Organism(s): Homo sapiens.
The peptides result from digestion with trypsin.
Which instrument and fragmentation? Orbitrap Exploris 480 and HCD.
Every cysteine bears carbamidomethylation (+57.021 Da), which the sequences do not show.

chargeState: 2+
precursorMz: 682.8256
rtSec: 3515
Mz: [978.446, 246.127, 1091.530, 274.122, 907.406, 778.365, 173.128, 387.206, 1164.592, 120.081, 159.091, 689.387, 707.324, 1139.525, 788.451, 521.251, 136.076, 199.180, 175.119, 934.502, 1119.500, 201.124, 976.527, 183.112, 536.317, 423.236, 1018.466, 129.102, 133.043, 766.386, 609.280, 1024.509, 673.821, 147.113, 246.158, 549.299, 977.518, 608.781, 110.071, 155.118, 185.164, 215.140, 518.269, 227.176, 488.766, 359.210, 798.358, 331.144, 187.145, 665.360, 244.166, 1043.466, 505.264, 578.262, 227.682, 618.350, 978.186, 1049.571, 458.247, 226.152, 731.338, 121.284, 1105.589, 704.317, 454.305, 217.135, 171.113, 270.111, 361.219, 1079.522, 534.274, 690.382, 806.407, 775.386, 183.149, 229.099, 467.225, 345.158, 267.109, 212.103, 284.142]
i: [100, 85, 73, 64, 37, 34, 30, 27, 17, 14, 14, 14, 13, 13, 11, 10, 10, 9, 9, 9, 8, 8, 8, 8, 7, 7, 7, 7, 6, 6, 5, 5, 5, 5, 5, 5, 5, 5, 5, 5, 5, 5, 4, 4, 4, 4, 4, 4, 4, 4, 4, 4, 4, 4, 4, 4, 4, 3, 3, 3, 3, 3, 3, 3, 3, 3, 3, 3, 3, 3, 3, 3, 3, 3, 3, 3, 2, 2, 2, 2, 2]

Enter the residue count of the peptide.
11 amino acid residues.

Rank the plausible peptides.
CLIAEAWCSVR (very high, 99%)

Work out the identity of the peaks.
978.446 y8 | 246.127 a2 | 1091.530 y9 | 274.122 b2 | 907.406 y7 | 778.365 y6 | 387.206 b3 | 159.091 W immonium | 707.324 y5 | 521.251 y4 | 199.180 internal LI-CO | 175.119 y1 | 133.043 a1 | 673.821 prec-H2O++ | 227.176 internal LI | 359.210 a3 | 458.247 b4 | 361.219 y3 | 345.158 y5-H2O++
Probably mixed in: TVDNFVALATGEK, charge 2, m/z 682.86; its peaks: 147.113 y1 | 201.124 b2 | 505.264 y5 | 618.350 y6 | 689.387 y7 | 788.451 y8 | 1164.592 y11